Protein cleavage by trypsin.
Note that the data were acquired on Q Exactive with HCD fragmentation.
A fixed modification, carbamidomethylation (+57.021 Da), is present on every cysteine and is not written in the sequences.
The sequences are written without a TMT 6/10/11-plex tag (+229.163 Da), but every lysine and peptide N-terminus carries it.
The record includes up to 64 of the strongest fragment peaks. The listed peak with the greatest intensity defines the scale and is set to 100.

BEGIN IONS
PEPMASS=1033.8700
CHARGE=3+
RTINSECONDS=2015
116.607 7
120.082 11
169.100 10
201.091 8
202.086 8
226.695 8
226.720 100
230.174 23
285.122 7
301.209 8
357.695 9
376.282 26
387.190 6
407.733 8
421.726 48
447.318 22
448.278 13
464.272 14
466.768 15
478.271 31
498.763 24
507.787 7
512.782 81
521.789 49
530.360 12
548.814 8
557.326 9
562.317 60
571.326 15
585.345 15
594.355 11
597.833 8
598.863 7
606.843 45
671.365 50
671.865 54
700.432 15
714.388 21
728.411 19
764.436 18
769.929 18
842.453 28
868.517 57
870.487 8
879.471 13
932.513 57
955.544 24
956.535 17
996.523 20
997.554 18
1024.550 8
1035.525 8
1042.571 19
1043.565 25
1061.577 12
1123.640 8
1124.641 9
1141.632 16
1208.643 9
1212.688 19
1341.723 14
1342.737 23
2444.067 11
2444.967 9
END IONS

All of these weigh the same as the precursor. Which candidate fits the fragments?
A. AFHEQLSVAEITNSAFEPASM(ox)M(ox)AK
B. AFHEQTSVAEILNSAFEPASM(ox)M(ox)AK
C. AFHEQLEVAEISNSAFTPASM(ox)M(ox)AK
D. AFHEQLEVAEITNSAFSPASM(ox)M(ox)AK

Select A (AFHEQLSVAEITNSAFEPASM(ox)M(ox)AK). Tally of matched b and y ions: 22 for A, 13 for B, 14 for C and 14 for D.

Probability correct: 99%
Annotated peaks:
120.082  immonium F
169.100  PA internal
201.091  AE internal
202.086  NS internal
230.174  tag ion
301.209  b(1)
357.695  b(4)++
376.282  y(1)
387.190  SVAE internal
421.726  b(5)++
447.318  y(2)
448.278  b(2)
466.768  y(7)-CH4SO++
478.271  b(6)++
498.763  y(7)++
512.782  b(7)-H2O++
521.789  b(7)++
530.360  y(3)-CH4SO
562.317  b(8)-H2O++
571.326  b(8)++
585.345  b(3)
594.355  y(3)
597.833  b(9)-H2O++
606.843  b(9)++
671.365  b(10)++
671.865  b(10)++ isotope
714.388  b(4)
764.436  y(5)-CH4SO
769.929  b(12)-NH3++
842.453  b(5)
932.513  y(7)-CH4SO
955.544  b(6)
956.535  b(6) isotope
996.523  y(7)
1024.550  b(7)-H2O
1042.571  b(7)
1043.565  b(7) isotope
1061.577  y(8)-CH4SO
1123.640  b(8)-H2O
1124.641  b(8)-H2O isotope
1141.632  b(8)
1208.643  y(9)-CH4SO
1212.688  b(9)
1341.723  b(10)